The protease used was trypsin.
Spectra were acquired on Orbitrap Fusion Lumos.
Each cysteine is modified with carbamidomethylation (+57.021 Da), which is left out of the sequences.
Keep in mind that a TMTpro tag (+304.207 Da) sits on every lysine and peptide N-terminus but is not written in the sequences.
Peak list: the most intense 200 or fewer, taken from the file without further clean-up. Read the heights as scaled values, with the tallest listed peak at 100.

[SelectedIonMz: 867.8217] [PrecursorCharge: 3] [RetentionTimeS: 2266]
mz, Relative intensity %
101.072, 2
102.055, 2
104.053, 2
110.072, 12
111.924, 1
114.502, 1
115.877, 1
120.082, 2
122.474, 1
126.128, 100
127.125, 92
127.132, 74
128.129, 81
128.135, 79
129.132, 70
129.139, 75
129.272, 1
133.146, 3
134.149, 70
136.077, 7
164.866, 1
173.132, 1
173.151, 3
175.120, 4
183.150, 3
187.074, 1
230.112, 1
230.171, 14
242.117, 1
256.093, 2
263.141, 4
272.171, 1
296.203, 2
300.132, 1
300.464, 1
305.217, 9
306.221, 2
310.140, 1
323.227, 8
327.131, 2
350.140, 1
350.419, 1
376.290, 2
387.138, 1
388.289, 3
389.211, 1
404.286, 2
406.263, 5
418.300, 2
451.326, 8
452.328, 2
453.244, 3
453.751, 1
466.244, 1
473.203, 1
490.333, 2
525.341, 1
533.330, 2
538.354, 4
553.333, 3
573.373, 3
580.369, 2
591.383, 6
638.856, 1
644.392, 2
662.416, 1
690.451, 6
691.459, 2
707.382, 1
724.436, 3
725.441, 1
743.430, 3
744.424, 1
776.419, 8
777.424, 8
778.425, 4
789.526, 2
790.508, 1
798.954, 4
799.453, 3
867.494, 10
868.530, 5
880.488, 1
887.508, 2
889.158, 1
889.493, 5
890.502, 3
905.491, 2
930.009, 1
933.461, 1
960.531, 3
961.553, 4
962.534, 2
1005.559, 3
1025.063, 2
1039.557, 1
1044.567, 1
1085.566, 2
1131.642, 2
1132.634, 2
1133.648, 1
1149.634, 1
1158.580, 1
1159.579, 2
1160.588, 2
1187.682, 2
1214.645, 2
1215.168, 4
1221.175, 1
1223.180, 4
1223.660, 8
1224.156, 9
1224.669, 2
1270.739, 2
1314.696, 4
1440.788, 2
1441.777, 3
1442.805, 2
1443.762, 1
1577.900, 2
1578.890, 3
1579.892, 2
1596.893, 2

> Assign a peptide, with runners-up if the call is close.
TFHSQLLRPPDYVYEK
Reliability: 99%

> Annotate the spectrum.
126.128 is reporter, 127.125 is reporter, 128.129 is reporter, 128.135 is reporter, 129.139 is reporter, 127.132 is reporter, 134.149 is reporter, 129.132 is reporter, 110.072 is H immonium, 305.217 is cleaved tag, 451.326 is y(1), 136.077 is Y immonium, 406.263 is b(1), 1314.696 is y(8), 798.954 is b(11)(2+), 133.146 is reporter, 743.430 is y(3), 453.244 is b(5)(2+), 1005.559 is y(5), 553.333 is b(2), 1578.890 is b(11)-H2O, 799.453 is b(11)(2+) M+1, 905.491 is b(5), 1579.892 is b(11)-H2O M+1, 1596.893 is b(11), 120.082 is F immonium, 1270.739 is b(8)-NH3, 644.392 is b(8)(2+), 1025.063 is y(14)(2+), 580.369 is y(2), 102.055 is E immonium, 306.221 is cleaved tag M+1, 101.072 is Q immonium, 1131.642 is b(7), 452.328 is y(1) M+1, 880.488 is b(12)(2+), 525.341 is a(2), 473.203 is int PPDY, 930.009 is b(13)(2+), 466.244 is int HSQL, 389.211 is b(4)(2+), 310.140 is int PPD

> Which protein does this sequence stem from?
Transmembrane protein 132B (Tmem132b, F7BAB2), residues 992 to 1007.